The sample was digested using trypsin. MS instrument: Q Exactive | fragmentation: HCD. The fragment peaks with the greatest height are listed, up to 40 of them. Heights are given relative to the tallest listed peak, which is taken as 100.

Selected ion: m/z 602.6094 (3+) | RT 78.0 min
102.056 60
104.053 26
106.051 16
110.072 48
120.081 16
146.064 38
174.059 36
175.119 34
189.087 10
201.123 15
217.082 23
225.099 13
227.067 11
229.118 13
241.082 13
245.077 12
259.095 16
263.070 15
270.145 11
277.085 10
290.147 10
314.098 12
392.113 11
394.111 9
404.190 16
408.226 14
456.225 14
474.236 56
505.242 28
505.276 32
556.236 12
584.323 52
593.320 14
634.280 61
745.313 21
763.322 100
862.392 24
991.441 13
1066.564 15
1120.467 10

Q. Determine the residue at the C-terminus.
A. R, arginine.

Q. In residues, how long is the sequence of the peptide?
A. Residue count: 16.

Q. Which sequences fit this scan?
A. STVNNGLEEVEETNDR (confident)

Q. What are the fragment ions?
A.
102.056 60 Imm-E
104.053 26 ?
106.051 16 ?
110.072 48 ?
120.081 16 ?
146.064 38 ?
174.059 36 ?
175.119 34 y1
189.087 10 b2
201.123 15 ?
217.082 23 ?
225.099 13 ?
227.067 11 ?
229.118 13 ?
241.082 13 ?
245.077 12 ?
259.095 16 ?
263.070 15 ?
270.145 11 b3-H2O
277.085 10 ?
290.147 10 y2
314.098 12 ?
392.113 11 ?
394.111 9 ?
404.190 16 y3
408.226 14 ?
456.225 14 ?
474.236 56 ?
505.242 28 y4
505.276 32 ?
556.236 12 b6-NH3
584.323 52 ?
593.320 14 ?
634.280 61 y5
745.313 21 y6-H2O
763.322 100 y6
862.392 24 y7
991.441 13 y8
1066.564 15 ?
1120.467 10 ?

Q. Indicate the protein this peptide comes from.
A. CTD small phosphatase-like protein 2 (CTDSPL2, Q5F3Z7, Gallus gallus), residues 209 to 224.